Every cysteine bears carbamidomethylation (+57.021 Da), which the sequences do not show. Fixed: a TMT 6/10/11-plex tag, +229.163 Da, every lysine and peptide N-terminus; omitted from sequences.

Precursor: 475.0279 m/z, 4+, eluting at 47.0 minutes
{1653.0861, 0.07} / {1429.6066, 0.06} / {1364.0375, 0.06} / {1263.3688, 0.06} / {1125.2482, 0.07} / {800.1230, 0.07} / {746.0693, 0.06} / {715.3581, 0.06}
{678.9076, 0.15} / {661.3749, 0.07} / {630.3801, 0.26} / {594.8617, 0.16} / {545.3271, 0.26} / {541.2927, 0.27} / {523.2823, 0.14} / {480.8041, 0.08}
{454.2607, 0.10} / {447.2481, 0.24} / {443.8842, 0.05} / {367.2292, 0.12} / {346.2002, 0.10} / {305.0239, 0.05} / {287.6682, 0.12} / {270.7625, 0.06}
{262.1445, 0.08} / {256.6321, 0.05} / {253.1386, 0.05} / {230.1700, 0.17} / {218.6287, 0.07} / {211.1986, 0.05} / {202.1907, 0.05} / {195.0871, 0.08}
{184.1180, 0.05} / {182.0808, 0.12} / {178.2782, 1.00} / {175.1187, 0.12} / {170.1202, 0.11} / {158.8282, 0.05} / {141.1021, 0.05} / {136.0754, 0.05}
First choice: HSSPAVEVKETVR
Confidence in the match: 0.99
Modified residues: only the fixed ones | Calculated monoisotopic mass: 1896.0835 Da | Error: -0.5 ppm | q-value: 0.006 | Neutral mass: 1896.082 Da
Peak assignments:
{1653.0861, 0.07} (?) / {1429.6066, 0.06} (?) / {1364.0375, 0.06} (?) / {1263.3688, 0.06} (?) / {1125.2482, 0.07} (?) / {800.1230, 0.07} (?) / {746.0693, 0.06} (?) / {715.3581, 0.06} (?)
{678.9076, 0.15} (y10²⁺) / {661.3749, 0.07} (?) / {630.3801, 0.26} (y9²⁺) / {594.8617, 0.16} (y8²⁺) / {545.3271, 0.26} (y7²⁺) / {541.2927, 0.27} (b3) / {523.2823, 0.14} (b3-H2O) / {480.8041, 0.08} (y6²⁺)
{454.2607, 0.10} (b2) / {447.2481, 0.24} (?) / {443.8842, 0.05} (?) / {367.2292, 0.12} (b1) / {346.2002, 0.10} (?) / {305.0239, 0.05} (?) / {287.6682, 0.12} (?) / {270.7625, 0.06} (?)
{262.1445, 0.08} (b3-H2O²⁺) / {256.6321, 0.05} (?) / {253.1386, 0.05} (?) / {230.1700, 0.17} (cleaved tag) / {218.6287, 0.07} (b2-H2O²⁺) / {211.1986, 0.05} (?) / {202.1907, 0.05} (?) / {195.0871, 0.08} (?)
{184.1180, 0.05} (b1²⁺) / {182.0808, 0.12} (?) / {178.2782, 1.00} (?) / {175.1187, 0.12} (y1) / {170.1202, 0.11} (?) / {158.8282, 0.05} (?) / {141.1021, 0.05} (?) / {136.0754, 0.05} (?)

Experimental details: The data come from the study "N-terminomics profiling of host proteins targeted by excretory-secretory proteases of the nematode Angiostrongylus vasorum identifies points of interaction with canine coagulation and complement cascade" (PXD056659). Species in the dataset: Canis lupus familiaris and Angiostrongylus vasorum. Sample details: material: plasma (citrate); health: healthy; tmt channels: Angiostrongylus vasorum ESP-treated and PBS control, 5 dogs each; extract: post-polymer N-terminal peptides (TAILS). The digesting enzyme was trypsin. The measurements used Orbitrap Fusion Lumos as the mass spectrometer and HCD for fragmentation.